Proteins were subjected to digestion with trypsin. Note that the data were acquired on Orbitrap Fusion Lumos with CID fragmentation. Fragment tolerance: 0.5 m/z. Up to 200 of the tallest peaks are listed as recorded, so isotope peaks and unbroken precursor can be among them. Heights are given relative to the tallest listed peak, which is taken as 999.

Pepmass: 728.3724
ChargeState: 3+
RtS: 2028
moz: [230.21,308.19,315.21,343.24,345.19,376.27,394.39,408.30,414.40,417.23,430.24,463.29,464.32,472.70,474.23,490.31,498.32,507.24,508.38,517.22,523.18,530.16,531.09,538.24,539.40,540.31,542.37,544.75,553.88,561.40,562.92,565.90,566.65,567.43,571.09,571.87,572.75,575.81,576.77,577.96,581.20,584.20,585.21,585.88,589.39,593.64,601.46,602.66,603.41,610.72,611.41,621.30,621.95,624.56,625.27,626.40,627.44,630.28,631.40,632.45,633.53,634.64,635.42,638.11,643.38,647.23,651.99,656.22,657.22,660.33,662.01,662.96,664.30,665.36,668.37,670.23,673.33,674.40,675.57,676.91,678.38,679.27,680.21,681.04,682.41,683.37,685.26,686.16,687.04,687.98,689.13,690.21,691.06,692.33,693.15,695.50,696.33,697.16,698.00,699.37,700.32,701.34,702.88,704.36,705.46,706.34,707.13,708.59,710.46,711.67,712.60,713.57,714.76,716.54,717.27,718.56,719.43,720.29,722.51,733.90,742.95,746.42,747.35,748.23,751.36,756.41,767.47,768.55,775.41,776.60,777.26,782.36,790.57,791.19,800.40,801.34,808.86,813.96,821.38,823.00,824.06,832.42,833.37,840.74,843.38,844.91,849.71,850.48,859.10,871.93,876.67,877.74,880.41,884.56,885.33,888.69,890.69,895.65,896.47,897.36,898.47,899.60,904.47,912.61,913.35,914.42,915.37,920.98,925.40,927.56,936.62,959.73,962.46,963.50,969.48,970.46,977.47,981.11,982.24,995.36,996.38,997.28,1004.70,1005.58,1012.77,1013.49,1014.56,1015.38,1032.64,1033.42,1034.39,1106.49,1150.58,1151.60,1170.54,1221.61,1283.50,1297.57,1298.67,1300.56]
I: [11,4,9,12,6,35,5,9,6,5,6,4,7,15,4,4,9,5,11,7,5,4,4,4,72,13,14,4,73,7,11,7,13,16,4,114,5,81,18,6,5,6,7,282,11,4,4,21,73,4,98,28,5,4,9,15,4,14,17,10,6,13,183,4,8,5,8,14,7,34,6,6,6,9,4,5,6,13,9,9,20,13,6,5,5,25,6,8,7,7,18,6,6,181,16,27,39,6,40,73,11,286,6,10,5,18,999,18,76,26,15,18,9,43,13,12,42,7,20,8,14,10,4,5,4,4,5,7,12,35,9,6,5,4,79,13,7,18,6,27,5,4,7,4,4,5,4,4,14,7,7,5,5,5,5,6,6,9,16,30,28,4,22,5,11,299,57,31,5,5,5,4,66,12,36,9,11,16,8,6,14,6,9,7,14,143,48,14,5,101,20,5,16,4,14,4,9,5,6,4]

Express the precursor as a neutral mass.
Taking the proton mass 1.00728 off the m/z and then multiplying by 3 gives 2182.095 Da.

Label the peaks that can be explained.
ion	m/z
y1	376.27
y2	539.40
y2 isotope	540.31
y7++	575.81
b9++	585.88
y8++	611.41
b10++	635.42
b11-H2O++	683.37
b11++	692.33
y3	699.37
y3 isotope	700.32
y10-H2O++	710.46
y10++	719.43
prec-H2O+++	722.51
y4	800.40
y4 isotope	801.34
b13++	823.00
y5-NH3	897.36
b14++	904.47
y5	914.42
y5 isotope	915.37
y14++	920.98
b7	962.46
b7 isotope	963.50
y6	1013.49
y6 isotope	1014.56
b8	1033.42
b8 isotope	1034.39

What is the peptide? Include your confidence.
1. (+229.16)-IAQM(+15.99)GSEAHVNTC(+57.02)YK(+229.16): 0.99

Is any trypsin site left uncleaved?
No site was missed.

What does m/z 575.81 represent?
m/z 575.81 corresponds to y7++, i.e. the last 7 residues (HVNTCYK), charge 2+.